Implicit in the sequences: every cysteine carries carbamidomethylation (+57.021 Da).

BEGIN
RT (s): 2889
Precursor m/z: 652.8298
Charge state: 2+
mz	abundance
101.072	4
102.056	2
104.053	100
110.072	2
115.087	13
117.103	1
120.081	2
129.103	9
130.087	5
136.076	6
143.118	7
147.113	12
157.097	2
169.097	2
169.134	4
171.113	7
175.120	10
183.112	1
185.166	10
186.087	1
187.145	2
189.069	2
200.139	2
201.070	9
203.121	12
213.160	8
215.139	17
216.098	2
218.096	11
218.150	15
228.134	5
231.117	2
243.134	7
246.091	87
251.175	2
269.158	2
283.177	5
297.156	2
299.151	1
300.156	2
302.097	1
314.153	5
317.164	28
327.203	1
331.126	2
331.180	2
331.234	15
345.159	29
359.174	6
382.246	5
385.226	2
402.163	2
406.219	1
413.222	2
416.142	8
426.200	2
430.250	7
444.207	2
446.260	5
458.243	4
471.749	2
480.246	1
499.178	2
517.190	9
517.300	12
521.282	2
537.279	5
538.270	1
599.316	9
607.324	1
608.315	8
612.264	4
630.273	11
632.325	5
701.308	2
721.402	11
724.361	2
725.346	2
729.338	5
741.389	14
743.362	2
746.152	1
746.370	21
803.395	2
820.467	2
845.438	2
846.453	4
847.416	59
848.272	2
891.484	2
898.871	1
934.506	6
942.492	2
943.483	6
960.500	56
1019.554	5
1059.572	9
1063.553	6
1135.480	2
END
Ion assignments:
104.053	Imm-M
129.103	y1-H2O
130.087	y1-NH3
147.113	y1
185.166	int. VL-CO
187.145	int. LT-CO
189.069	int. GM
200.139	y2-H2O
203.121	int. MV-CO
213.160	int. VL
215.139	int. LT
216.098	int. TN
218.096	a3
218.150	y2
231.117	int. MV
246.091	b3
300.156	int. ADI
302.097	int. DAD
317.164	a4
331.126	int. TND
331.234	y3
345.159	b4
402.163	int. TNDA
416.142	int. NDAD
430.250	a5
444.207	int. LTND
446.260	y4
458.243	b5
471.749	y9-H2O(2+)
517.300	y5
521.282	y10-H2O(2+)
632.325	y6
729.338	y7-NH3
746.370	y7
847.416	y8
942.492	y9-H2O
960.500	y9
1059.572	y10
Plausible peptides:
#1 GGMVLTNDADIAK (confident)
Elemental formula: C54H93N15O20S | Calculated monoisotopic mass: 1303.6442 Da | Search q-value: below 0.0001

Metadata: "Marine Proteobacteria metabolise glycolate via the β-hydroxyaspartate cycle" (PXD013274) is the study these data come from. The origin of the sample is Paracoccus denitrificans PD1222. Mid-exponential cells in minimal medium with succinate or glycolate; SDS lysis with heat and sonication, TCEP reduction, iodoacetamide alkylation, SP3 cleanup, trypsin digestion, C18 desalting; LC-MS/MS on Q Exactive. Digestion enzyme: trypsin. The instrument in this experiment was Q Exactive.